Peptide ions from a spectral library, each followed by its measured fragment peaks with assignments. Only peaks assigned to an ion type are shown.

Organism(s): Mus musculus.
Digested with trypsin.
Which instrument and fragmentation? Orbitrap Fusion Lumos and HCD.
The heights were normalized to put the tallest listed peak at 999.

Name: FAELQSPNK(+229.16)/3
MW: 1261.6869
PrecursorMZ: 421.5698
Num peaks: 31
120.081 999 immonium F
157.097 49 int SP-CO
167.081 64 int SP-H2O
173.092 74 int AE-CO
184.108 22 int PN-CO
185.092 38 int SP
191.118 429 a2
198.087 60 int QS-H2O
201.087 200 int AE
212.103 55 int PN
215.139 110 int EL-CO
216.098 31 int QS
219.113 601 b2
225.123 117 int EL-H2O
230.170 749 intact tag
242.150 115 int LQ
243.134 61 int EL
285.676 77 y3-NH3²⁺
294.189 187 y3²⁺
314.171 61 int AEL
320.160 42 a3
348.155 503 b3
359.249 26 y1-NH3
376.275 710 y1
433.245 45 a4
461.239 97 b4
473.292 211 y2-NH3
490.318 993 y2
570.344 52 y3-NH3
587.371 521 y3
674.402 110 y4
Assignment confidence: 99%

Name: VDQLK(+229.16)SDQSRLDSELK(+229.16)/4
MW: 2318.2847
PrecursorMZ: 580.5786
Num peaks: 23
187.108 160 a2
215.103 229 b2
230.170 868 intact tag
343.161 253 b3
376.276 663 y1
471.349 149 y2-H2O
489.360 383 y2
560.324 145 int K(+229.16)SD
618.403 106 y3
622.022 317 y12³⁺
652.872 416 y9²⁺
653.373 610 y9²⁺ M+1
659.717 151 y13³⁺
673.407 85 int LK(+229.16)SD
705.434 394 y4
710.385 135 y10²⁺
714.434 103 int DQLK(+229.16)
740.745 142 y15³⁺
744.895 96 y11-H2O²⁺
753.901 583 y11²⁺
754.402 999 y11²⁺ M+1
820.460 174 y5
933.544 159 y6
Assignment confidence: 99%

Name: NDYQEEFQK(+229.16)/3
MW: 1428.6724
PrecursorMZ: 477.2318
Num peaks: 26
120.081 971 immonium F
136.076 335 immonium Y
202.082 67 a2
230.077 205 b2
230.170 285 intact tag
240.098 28 int QE-H2O
241.082 140 int EE-H2O
244.157 67 y2-NH3²⁺
258.109 69 int QE
259.092 28 int EE
276.135 28 int FQ
292.129 107 int YQ
369.141 31 int QEE-H2O
375.130 37 b3-H2O
376.114 38 b3-NH3
376.276 999 y1
387.151 28 int QEE
393.141 185 b3
421.172 32 int YQE
486.324 63 y2-H2O
487.308 438 y2-NH3
504.335 402 y2
521.200 25 b4
650.241 39 b5
651.403 134 y3
780.444 24 y4
Assignment confidence: 99%

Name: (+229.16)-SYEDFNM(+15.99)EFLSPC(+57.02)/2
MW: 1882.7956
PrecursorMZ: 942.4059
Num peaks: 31
120.081 168 immonium F
133.043 42 immonium C(cam)
157.097 85 int SP-CO
179.048 429 y1
185.092 61 int SP
230.170 136 intact tag
259.075 29 int M(+15.99)E-H2O
276.101 999 y2
277.086 32 int M(+15.99)E
289.207 25 a1
317.202 71 b1
363.133 103 y3
452.271 29 a2
480.266 72 b2
581.314 41 a3
609.308 131 b3
706.324 29 b4-H2O
724.335 511 b4
843.408 56 a5
871.404 184 b5
957.450 63 a6
958.454 75 a6 M+1
967.433 20 b6-H2O
985.446 289 b6
986.449 304 b6 M+1
1068.483 61 b7-CH4SO
1132.483 34 b7
1197.526 141 b8-CH4SO
1233.530 28 a8
1261.522 70 b8
1344.594 45 b9-CH4SO
Assignment confidence: 99%

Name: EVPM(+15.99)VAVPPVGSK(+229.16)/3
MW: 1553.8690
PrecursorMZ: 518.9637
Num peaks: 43
167.118 26 int PP-CO
169.134 215 int VP-CO
195.113 44 int PP
197.128 77 int VP
201.123 257 a2
211.108 24 b2-H2O
229.118 36 b2
230.170 192 intact tag
245.095 573 int PM(+15.99)
247.111 25 int M(+15.99)V
254.150 38 int PVG
294.182 51 int VPP
318.148 45 int M(+15.99)VA
344.164 575 int VPM(+15.99)
349.724 24 y5-H2O²⁺
351.203 99 int PPVG
358.729 197 y5²⁺
376.276 341 y1
407.255 460 y6²⁺
415.201 700 int PM(+15.99)VA
417.217 22 int M(+15.99)VAV
455.196 56 b4-H2O
463.308 273 y2
473.207 25 b4
502.319 93 y3-H2O
514.270 999 int PM(+15.99)VAV
554.264 80 b5-H2O
572.275 44 b5
579.314 35 b6-CH4SO
601.387 35 y4-H2O
611.322 103 int PM(+15.99)VAVP
615.317 24 a6
619.397 598 y4
625.301 121 b6-H2O
643.312 206 b6
678.382 28 b7-CH4SO
698.439 54 y5-H2O
714.385 36 a7
716.450 747 y5
724.370 29 b7-H2O
742.380 235 b7
795.492 26 y6-H2O
813.502 287 y6
Assignment confidence: 95%